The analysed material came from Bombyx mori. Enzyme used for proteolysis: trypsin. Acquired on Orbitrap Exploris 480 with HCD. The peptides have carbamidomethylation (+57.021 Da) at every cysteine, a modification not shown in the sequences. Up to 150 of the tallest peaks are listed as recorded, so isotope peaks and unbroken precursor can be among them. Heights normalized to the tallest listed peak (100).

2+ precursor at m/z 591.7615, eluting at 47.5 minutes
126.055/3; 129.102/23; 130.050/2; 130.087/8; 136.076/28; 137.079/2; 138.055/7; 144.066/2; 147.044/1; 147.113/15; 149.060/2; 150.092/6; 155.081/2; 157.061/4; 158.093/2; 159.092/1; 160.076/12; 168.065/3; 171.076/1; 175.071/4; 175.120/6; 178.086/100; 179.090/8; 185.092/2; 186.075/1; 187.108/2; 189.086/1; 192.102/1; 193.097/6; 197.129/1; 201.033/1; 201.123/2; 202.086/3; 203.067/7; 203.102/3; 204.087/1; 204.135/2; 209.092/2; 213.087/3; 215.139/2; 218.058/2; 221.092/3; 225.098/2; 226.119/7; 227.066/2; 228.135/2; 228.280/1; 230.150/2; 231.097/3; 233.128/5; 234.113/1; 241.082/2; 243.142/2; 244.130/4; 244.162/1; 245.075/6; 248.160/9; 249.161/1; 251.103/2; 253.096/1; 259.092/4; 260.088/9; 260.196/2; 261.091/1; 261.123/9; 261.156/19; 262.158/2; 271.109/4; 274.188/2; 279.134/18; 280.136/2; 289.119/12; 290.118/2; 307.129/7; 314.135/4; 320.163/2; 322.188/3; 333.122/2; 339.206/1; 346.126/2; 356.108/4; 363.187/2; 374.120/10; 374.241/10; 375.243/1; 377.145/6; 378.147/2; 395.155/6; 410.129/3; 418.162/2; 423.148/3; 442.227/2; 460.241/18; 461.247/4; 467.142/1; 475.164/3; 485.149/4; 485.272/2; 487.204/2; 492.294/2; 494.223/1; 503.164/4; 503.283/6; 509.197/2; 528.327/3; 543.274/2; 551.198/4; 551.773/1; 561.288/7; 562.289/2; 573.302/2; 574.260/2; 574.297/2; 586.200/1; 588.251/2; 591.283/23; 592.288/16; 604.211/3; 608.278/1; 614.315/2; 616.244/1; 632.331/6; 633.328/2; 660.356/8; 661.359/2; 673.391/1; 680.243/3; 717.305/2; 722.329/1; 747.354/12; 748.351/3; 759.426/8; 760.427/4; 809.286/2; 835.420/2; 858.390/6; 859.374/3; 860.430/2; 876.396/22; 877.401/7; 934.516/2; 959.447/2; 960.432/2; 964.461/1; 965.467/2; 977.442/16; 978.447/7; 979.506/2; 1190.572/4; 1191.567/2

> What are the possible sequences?
  [Acetyl]-YTEDEELNK: 0.85

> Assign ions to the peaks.
129.102	y1-H2O
130.087	y1-NH3
136.076	Y immonium
137.079	Y immonium isotope
147.113	y1
178.086	a1
179.090	a1 isotope
203.102	internal-TE-CO
213.087	internal-TE-H2O
228.135	internal-LN
231.097	internal-TE
241.082	internal-EE-H2O
243.142	y4-H2O++
244.130	y2-NH3
259.092	internal-EE
261.156	y2
262.158	y2 isotope
279.134	a2
280.136	a2 isotope
289.119	b2-H2O
307.129	b2
346.126	internal-TED
356.108	internal-EDE-H2O
374.120	internal-EDE
374.241	y3
375.243	y3 isotope
418.162	b3-H2O
485.272	y4-H2O
487.204	internal-DEEL
503.164	internal-EDEE
503.283	y4
551.198	b4
614.315	y5-H2O
632.331	y5
680.243	b5
747.354	y6
748.351	y6 isotope
809.286	b6
858.390	y7-H2O
859.374	y7-NH3
876.396	y7
877.401	y7 isotope
977.442	y8
978.447	y8 isotope

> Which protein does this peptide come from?
Heat shock protein 83 (Hsp83, Q9BLC5), residues 269 to 277; number of other genes with the same peptide: 1.

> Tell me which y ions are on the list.
y1, y2, y3, y4, y5, y6, y7 and y8.